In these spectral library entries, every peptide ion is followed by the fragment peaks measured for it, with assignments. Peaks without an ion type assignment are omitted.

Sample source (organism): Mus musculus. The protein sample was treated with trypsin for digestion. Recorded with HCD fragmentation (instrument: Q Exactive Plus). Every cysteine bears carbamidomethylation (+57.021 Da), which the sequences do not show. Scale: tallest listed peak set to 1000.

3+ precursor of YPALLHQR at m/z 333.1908
(70.07 m/z, 643) <immonium P>; (84.04 m/z, 96) <immonium Q-NH3>; (86.10 m/z, 1000) <immonium L/I>; (110.07 m/z, 233) <immonium H>
(112.09 m/z, 49) <immonium R-NH3>; (136.08 m/z, 927) <immonium Y>; (141.10 m/z, 146) <internal-PA-CO>; (157.13 m/z, 84) <internal-AL-CO>
(158.09 m/z, 71) <y1-NH3>; (169.10 m/z, 172) <internal-PA>; (175.12 m/z, 470) <y1>; (185.13 m/z, 40) <internal-AL>
(220.62 m/z, 74) <y3++>; (277.16 m/z, 55) <y4++>; (278.84 m/z, 95) <y7+++>; (282.18 m/z, 87) <internal-PAL>
(303.18 m/z, 79) <y2>; (369.23 m/z, 87) <y6++>; (417.75 m/z, 43) <y7++>; (440.23 m/z, 161) <y3>
(553.32 m/z, 169) <y4>; (666.40 m/z, 148) <y5>; (737.44 m/z, 123) <y6>
Est. probability: 99%